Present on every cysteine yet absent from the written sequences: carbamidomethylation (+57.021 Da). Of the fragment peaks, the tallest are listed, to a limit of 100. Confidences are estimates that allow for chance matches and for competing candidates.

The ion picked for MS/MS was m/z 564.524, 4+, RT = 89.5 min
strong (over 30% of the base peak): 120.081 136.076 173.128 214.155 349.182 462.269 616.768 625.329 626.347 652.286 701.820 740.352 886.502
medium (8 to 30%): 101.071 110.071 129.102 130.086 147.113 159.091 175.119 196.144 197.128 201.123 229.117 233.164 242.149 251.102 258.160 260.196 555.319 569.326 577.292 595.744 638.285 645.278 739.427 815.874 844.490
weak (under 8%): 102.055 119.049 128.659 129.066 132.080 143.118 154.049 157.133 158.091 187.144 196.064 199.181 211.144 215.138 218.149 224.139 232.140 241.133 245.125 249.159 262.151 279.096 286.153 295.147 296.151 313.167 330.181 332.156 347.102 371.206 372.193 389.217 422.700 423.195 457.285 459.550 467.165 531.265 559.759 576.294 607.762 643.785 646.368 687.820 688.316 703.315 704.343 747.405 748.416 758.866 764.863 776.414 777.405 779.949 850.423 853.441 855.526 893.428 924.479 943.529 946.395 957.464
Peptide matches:
* LPQHCAHLCDAVIDYLSSR - 0.99
Intensity explained: 51%
Bonds covered: 12 of 18
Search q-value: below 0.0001
Protein match: Nucleolar protein 9 (Nop9, Q8BMC4)
Residues: 292-310
Taxon: Mus musculus
Residues whose order the peaks leave open: L1-P2, Q3-H7, C9-D10
Annotation:
101.071 → Q immonium
110.071 → H immonium
136.076 → Y immonium
158.091 → y1-17
173.128 → int(LS-28)
175.119 → y1
201.123 → int(LS)
211.144 → b2
229.117 → int(ID)
245.125 → y2-17
251.102 → int(DY-28)
262.151 → y2
279.096 → int(DY)
313.167 → y5^2
332.156 → y3-17
347.102 → int(CDA)
349.182 → y3
422.700 → b7^2
462.269 → y4
607.762 → b10-18^2
616.768 → b10^2
625.329 → y5
652.286 → b11^2
701.820 → b12^2
740.352 → y6
815.874 → b14^2
853.441 → y7
957.464 → b8

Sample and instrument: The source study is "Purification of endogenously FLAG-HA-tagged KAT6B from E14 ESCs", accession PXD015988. Species sampled: Mus musculus. Experimental condition: strain: E14 embryonic stem cells; material: nuclear extract; genotype: endogenous N-terminal FLAG-HA-tagged Kat6b; treatment: FLAG affinity purification, bait KAT6B; extract: anti-FLAG pull-down eluate, in-gel trypsin digest. Proteolysis: trypsin. The peptide ions were fragmented by HCD; the mass spectrometer was Orbitrap Fusion Lumos.